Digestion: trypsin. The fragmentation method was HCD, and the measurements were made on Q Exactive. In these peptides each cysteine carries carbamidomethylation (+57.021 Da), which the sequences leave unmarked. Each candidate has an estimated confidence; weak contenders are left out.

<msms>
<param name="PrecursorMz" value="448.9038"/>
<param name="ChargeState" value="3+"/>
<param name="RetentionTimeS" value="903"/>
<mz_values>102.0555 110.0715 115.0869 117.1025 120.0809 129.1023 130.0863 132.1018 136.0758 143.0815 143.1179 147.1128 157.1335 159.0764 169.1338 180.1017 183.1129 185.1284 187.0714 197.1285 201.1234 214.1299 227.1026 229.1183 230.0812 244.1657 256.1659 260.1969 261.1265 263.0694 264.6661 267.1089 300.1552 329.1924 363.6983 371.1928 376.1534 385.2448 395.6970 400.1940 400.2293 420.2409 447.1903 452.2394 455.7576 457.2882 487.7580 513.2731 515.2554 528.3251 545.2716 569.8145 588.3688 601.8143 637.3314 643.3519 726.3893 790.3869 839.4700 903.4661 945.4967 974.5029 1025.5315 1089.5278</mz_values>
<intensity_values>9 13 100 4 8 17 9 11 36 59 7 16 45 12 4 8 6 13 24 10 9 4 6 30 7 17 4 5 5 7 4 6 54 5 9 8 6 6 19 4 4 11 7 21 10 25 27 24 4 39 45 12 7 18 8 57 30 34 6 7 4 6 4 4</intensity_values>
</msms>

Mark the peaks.
m/z 147.1128: y1 +K
m/z 244.1657: y2 +P
m/z 457.2882: y4 +GR
m/z 528.3251: y5 +A
m/z 264.6661: y5++
m/z 643.3519: y6 +D
m/z 790.3869: y7 +M[Oxidation]
m/z 395.6970: y7++
m/z 903.4661: y8 +L
m/z 452.2394: y8++
m/z 974.5029: y9 +A
m/z 487.7580: y9++
m/z 1089.5278: y10 +D
m/z 545.2716: y10++
m/z 601.8143: y11++ +I
m/z 637.3314: y12++ +A
m/z 143.0815: b2 +AA
m/z 256.1659: b3 +I
m/z 371.1928: b4 +D
m/z 129.1023: y1-H2O
m/z 130.0863: y1-NH3
m/z 726.3893: y7-CH4SO
m/z 363.6983: y7-CH4SO++
m/z 839.4700: y8-CH4SO
m/z 420.2409: y8-CH4SO++
m/z 455.7576: y9-CH4SO++
m/z 1025.5315: y10-CH4SO
m/z 513.2731: y10-CH4SO++
m/z 569.8145: y11-CH4SO++
m/z 115.0869: a2
m/z 157.1335: AI-CO internal
m/z 159.0764: DA-CO internal
m/z 185.1284: AI internal
m/z 187.0714: DA internal
m/z 201.1234: ID-CO internal
m/z 214.1299: GR internal
m/z 229.1183: ID internal
m/z 261.1265: LM[Oxidation] internal
m/z 263.0694: M[Oxidation]D internal
m/z 300.1552: AID internal
m/z 376.1534: LM[Oxidation]D internal
m/z 400.1940: DAGR internal
m/z 447.1903: DALM[Oxidation] internal

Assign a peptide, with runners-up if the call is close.
AAIDALM[Oxidation]DAGRPK
ID confidence: 99%

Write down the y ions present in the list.
y1, y2, y4, y5, y6, y7, y8, y9, y10, y11 and y12.

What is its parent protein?
Bifunctional protein PyrR (pyrR, A3DE09, Acetivibrio thermocellus), residues 114 to 126.

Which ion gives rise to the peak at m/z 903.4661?
Peak m/z 903.4661 -> y8: the last 8 residues (LMDAGRPK), charge 1+.

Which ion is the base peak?
The m/z 115.0869 peak is a2, meaning the first 2 residues (AA), charge 1+, minus CO.